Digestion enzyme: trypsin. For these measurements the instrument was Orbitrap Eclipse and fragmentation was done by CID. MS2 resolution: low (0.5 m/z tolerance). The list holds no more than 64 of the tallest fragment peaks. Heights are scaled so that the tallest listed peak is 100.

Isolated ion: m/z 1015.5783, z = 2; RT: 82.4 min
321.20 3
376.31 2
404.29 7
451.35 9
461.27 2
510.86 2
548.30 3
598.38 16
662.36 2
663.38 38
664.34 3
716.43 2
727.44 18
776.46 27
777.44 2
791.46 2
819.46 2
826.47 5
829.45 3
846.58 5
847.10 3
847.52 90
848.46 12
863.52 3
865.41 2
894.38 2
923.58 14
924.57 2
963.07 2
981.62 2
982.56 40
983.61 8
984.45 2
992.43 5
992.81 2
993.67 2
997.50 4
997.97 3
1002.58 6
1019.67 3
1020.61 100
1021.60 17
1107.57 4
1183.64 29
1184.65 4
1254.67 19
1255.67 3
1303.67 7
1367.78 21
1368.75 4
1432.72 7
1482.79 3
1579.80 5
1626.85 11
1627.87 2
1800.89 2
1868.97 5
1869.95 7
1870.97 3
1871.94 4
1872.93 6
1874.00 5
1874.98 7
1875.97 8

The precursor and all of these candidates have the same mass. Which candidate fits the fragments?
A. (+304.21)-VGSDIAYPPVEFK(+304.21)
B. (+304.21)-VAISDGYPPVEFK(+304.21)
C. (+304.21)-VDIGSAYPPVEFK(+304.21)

Best fit: A
Matched ions (b and y): 22 for A, 15 for B and 17 for C.

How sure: 0.99
Ion assignments: 376.31 a1 | 404.29 b1 | 451.35 y1 | 461.27 b2 | 548.30 b3 | 598.38 y2 | 663.38 b4 | 664.34 b4 isotope | 727.44 y3 | 776.46 b5 | 777.44 b5 isotope | 819.46 a6 | 826.47 y4 | 829.45 b6-H2O | 847.52 b6 | 848.46 b6 isotope | 923.58 y5 | 924.57 y5 isotope | 982.56 a7 | 992.43 b7-H2O | 1002.58 y6-H2O | 1020.61 y6 | 1021.60 y6 isotope | 1107.57 b8 | 1183.64 y7 | 1184.65 y7 isotope | 1254.67 y8 | 1255.67 y8 isotope | 1303.67 b10 | 1367.78 y9 | 1368.75 y9 isotope | 1432.72 b11 | 1482.79 y10 | 1579.80 b12 | 1626.85 y12 | 1627.87 y12 isotope